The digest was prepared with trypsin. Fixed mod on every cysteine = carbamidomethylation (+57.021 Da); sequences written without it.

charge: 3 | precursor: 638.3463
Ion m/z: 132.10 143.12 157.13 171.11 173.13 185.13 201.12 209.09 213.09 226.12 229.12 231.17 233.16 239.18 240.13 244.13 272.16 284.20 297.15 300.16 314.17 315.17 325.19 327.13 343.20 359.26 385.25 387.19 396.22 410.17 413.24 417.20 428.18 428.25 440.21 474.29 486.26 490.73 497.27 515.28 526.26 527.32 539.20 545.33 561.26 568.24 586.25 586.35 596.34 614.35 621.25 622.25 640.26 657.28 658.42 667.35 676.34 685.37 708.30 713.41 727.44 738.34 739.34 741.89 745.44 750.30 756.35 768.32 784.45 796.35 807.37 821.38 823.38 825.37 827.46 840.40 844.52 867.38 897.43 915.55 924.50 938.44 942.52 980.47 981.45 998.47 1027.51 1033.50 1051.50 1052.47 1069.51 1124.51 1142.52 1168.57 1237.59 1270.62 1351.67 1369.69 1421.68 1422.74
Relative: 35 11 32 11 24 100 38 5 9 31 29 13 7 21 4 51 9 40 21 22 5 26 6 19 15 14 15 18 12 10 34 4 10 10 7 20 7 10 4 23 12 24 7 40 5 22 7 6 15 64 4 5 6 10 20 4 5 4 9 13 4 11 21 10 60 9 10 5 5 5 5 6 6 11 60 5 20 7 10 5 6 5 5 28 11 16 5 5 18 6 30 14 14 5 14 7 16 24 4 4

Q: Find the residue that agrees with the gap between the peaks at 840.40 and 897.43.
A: Subtraction gives 57.03, which matches the residue mass of glycine (G) (57.02).

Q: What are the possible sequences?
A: IAVEPDNTGTAVSLADKVL - confident, 99%

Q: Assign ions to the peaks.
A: 231.17 y2 | 359.26 y3 | 474.29 y4 | 545.33 y5 | 658.42 y6 | 745.44 y7 | 844.52 y8 | 915.55 y9 | 185.13 b2 | 284.20 b3 | 413.24 b4 | 840.40 b8 | 897.43 b9 | 998.47 b10 | 1069.51 b11 | 1168.57 b12 | 527.32 y5-H2O | 727.44 y7-H2O | 741.89 y15-H2O²⁺ | 823.38 b8-NH3 | 980.47 b10-H2O | 981.45 b10-NH3 | 1051.50 b11-H2O | 1237.59 b13-H2O | 1351.67 b14-NH3 | 157.13 a2 | 272.16 internal-TAV | 300.16 internal-AVE | 315.17 internal-ADK | 327.13 internal-PDN | 343.20 internal-DKV | 387.19 internal-SLAD | 428.18 internal-PDNT | 428.25 internal-LADK

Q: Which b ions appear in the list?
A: b2, b3, b4, b8, b9, b10, b11 and b12.

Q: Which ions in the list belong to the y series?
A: y2, y3, y4, y5, y6, y7, y8 and y9.